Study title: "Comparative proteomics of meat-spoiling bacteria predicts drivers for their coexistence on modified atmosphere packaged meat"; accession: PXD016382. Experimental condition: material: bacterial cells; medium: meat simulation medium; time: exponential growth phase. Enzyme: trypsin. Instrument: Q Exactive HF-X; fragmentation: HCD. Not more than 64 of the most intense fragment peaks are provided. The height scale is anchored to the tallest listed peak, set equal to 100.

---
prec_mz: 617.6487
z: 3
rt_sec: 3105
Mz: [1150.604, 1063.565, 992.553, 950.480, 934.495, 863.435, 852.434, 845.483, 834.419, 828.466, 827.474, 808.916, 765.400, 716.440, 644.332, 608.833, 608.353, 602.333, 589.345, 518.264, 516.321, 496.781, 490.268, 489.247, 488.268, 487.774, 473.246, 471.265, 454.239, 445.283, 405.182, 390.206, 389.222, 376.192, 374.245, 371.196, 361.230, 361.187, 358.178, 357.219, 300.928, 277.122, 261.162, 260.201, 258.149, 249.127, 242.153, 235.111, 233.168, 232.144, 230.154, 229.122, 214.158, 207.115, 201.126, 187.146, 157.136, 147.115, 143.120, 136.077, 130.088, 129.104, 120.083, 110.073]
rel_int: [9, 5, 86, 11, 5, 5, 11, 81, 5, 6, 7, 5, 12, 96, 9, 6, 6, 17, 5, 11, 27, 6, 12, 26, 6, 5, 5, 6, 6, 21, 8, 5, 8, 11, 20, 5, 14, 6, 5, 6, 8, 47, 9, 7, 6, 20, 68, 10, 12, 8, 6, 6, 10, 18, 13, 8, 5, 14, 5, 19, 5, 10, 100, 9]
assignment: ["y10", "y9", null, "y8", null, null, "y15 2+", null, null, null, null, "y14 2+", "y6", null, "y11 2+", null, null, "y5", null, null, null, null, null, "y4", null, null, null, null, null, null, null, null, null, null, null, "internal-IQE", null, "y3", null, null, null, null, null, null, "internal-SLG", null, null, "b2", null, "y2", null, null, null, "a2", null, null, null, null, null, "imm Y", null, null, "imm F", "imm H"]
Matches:
- FSTDLHSLGQYIQEGR (almost certain)
PTMs: none
Formula: C81H123N23O27
Intensity explained: 28%
Backbone bonds with an ion: 11 of 15
Observed mass: 1849.924 Da